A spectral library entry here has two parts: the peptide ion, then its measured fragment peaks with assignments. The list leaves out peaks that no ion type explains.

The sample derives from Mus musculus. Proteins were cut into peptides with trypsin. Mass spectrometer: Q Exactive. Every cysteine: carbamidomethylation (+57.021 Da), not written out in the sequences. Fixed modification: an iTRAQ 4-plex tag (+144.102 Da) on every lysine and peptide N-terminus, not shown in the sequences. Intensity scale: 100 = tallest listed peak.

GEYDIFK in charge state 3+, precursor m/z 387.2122
1) 102.055  2 (immonium E)
2) 120.081  69 (immonium F)
3) 136.076  19 (immonium Y)
4) 145.108  50 (tag ion)
5) 174.135  6 (a1)
6) 202.130  13 (b1)
7) 291.215  100 (y1)
8) 303.178  21 (a2)
9) 331.173  47 (b2)
10) 438.283  83 (y2)
11) 466.241  26 (a3)
12) 476.225  3 (b3-H2O)
13) 494.237  33 (b3)
14) 551.368  3 (y3)
15) 591.255  2 (b4-H2O)
16) 609.264  84 (b4)
ID confidence: very high